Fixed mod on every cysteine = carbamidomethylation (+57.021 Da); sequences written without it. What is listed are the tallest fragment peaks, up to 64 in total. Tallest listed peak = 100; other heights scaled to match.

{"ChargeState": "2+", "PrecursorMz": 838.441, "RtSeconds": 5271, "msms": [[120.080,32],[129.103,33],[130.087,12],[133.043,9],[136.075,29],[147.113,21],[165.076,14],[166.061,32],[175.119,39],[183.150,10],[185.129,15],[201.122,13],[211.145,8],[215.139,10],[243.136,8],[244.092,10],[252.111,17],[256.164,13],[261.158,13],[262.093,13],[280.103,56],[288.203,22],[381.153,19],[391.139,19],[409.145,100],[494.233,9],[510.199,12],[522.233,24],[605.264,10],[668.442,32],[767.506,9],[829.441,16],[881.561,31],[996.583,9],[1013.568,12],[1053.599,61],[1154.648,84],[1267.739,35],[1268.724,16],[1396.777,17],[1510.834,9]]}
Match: (fo)-HNELTGDNVGPLILR
Certainty: 0.90
Mods: formylation on the N-terminus
Molecular formula: C72H118N22O24
Matched intensity: 74%
Bonds covered: 11 of 14
Organism: Rattus norvegicus
Measured neutral mass: 1674.867 Da
Residues whose order the peaks leave open: G10-I13
Fragment assignments: 166.061 [b1] | 175.119 [y1] | 183.150 [internal PL-CO] | 211.145 [internal PL] | 215.139 [internal LT] | 244.092 [internal NE] | 252.111 [a2] | 262.093 [b2-H2O] | 280.103 [b2] | 288.203 [y2] | 381.153 [a3] | 391.139 [b3-H2O] | 409.145 [b3] | 494.233 [a4] | 522.233 [b4] | 605.264 [b5-H2O] | 668.442 [y6] | 767.506 [y7] | 829.441 [parent-H2O^2+] | 881.561 [y8] | 996.583 [y9] | 1053.599 [y10] | 1154.648 [y11] | 1267.739 [y12] | 1396.777 [y13] | 1510.834 [y14]

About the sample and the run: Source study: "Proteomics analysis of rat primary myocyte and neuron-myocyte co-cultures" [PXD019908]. Biological source: Rattus norvegicus. Sample details: material: neonatal cardiomyocyte and sympathetic neuron co-culture cells; treatment: co-culture with sympathetic stellate neurons. Proteins were cut into peptides with trypsin. The measurements were made on Q Exactive.